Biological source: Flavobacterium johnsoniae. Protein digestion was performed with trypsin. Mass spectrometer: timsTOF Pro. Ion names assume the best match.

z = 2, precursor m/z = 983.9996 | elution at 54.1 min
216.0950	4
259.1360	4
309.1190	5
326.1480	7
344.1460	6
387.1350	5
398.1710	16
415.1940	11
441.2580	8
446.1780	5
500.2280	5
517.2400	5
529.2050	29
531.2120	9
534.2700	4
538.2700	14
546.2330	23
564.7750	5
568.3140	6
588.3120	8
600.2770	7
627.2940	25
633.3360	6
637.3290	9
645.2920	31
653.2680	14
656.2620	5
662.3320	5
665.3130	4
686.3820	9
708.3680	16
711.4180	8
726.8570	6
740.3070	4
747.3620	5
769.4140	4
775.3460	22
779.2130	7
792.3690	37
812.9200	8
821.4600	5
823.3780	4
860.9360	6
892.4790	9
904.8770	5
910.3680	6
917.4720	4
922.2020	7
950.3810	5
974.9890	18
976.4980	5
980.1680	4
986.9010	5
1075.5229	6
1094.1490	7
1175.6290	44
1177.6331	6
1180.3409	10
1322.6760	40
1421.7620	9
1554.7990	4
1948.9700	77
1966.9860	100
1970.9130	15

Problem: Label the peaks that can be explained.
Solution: 216.0950 = b2 | 326.1480 = b3-H2O | 398.1710 = b4-NH3 | 415.1940 = b4 | 529.2050 = b5-NH3 | 538.2700 = y4 | 546.2330 = b5 | 588.3120 = y10^2+ | 627.2940 = b6-H2O | 637.3290 = y5 | 645.2920 = b6 | 708.3680 = y6 | 775.3460 = b7-NH3 | 792.3690 = b7 | 821.4600 = y7 | 892.4790 = y8 | 974.9890 = precursor-H2O^2+ | 1075.5229 = b9 | 1175.6290 = y10 | 1322.6760 = y11 | 1421.7620 = y12 | 1966.9860 = precursor

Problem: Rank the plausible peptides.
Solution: QSQAMVFPWAIAVYNNK - confident

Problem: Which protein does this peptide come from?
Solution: Gliding motility protein GldG (gldG, Q93LN0), residues 132 to 148; number of other genes with the same peptide: 1.

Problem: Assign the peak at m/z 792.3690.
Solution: The peak at m/z 792.3690 is b7: the first 7 residues (QSQAMVF), charge 1+.

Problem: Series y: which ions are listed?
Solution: y4, y5, y6, y7, y8, y10, y11 and y12.